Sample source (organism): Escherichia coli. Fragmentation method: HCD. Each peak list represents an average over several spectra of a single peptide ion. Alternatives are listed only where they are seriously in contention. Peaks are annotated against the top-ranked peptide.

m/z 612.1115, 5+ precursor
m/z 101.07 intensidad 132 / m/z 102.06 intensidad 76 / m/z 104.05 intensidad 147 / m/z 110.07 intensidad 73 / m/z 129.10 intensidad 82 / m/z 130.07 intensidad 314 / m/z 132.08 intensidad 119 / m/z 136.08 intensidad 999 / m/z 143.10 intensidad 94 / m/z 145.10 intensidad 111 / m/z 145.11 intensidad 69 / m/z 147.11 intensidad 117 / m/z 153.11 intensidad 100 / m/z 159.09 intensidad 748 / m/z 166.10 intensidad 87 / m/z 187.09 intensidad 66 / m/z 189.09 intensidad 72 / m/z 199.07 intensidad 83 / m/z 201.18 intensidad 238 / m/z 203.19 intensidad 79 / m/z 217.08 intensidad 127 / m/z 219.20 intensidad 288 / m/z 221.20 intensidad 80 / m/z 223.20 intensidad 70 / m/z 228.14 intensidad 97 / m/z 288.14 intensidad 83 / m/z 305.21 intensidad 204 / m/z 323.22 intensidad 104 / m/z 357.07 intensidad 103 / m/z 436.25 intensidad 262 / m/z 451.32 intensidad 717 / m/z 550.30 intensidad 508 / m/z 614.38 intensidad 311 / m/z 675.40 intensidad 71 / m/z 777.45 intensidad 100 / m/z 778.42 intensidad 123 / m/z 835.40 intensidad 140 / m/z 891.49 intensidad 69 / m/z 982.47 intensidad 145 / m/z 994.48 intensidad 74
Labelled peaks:
imm. Q: 101.07
imm. E: 102.06
imm. M: 104.05
imm. Y: 136.08
imm. W: 159.09
int(DT-CO): 189.09
int(DT-H2O): 199.07
int(DT): 217.08
int(NI): 228.14
int(TW): 288.14
tag ion: 305.21
b(1): 436.25
y(1): 451.32
b(2): 550.30
y(2): 614.38
y(3): 777.45
b(4): 778.42
y(4): 891.49
b(6): 994.48
Proposed sequence: (itraq8)-MNIDTDTQWATWEGVLNYYK(itraq8)
Match confidence: 0.90
PTMs: an iTRAQ 8-plex tag on the N-terminus and an iTRAQ 8-plex tag on K20
Molecular formula: C125[13C]14H206N32[15N]2O41S
Species: Escherichia coli
Order not fixed by the main ion series: I3-D4, T5-D6, T7-L16